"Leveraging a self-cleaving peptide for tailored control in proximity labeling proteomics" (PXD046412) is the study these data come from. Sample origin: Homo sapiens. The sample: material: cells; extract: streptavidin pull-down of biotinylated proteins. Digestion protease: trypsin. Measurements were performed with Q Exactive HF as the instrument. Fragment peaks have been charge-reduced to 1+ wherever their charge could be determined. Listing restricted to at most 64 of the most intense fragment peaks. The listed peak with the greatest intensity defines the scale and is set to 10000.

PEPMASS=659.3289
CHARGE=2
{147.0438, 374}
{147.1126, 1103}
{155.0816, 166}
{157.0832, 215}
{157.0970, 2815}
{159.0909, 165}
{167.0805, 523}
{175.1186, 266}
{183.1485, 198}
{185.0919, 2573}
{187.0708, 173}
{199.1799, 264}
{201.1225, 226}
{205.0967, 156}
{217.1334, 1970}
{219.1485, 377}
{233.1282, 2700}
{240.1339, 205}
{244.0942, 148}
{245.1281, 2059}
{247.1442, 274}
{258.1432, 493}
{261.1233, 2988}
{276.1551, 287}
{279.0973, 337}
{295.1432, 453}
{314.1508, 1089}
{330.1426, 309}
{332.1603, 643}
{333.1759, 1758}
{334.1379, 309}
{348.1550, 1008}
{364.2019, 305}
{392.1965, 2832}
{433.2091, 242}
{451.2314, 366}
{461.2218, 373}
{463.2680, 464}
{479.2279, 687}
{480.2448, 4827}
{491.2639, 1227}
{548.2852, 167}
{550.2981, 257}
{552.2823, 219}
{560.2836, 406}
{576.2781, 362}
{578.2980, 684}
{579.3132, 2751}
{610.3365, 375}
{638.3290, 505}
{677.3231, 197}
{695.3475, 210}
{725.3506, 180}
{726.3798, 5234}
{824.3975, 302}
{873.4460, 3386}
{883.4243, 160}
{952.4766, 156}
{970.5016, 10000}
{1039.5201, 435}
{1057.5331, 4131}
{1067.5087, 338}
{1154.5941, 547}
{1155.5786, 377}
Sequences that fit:
* YPSPFFVFGEK, firm, 99%
PTMs: none | Calculated monoisotopic mass: 1316.6441 Da | Intensity explained: 89% | Cleavages seen: 10 of 10 | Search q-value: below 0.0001 | Taxon: Homo sapiens | Neutral mass: 1316.643 Da
Interpreted peaks: y_1 (147.1126), y_2 (276.1551), y_3 (333.1759), y_4 (480.2448), y_5 (579.3132), y_6 (726.3798), y_7 (873.4460), y_8 (970.5016), y_9 (1057.5331), y_10 (1154.5941), b_2 (261.1233), b_3 (348.1550), y_2-18 (258.1432), y_9-18 (1039.5201), b_3-18 (330.1426), a_2 (233.1282), internal-PS-28 (157.0970), internal-PS-18 (167.0805), internal-PS (185.0919), internal-GE (187.0708), internal-FG (205.0967), internal-PF-28 (217.1334), internal-FV-28 (219.1485), internal-PF (245.1281), internal-FV (247.1442), internal-FF (295.1432), internal-SPF-18 (314.1508), internal-SPF (332.1603), internal-FGE (334.1379), internal-PFF (392.1965), internal-VFGE (433.2091), internal-FVFG (451.2314), internal-SPFF (479.2279), internal-PFFV (491.2639), internal-PSPFF (576.2781), internal-PFFVF (638.3290)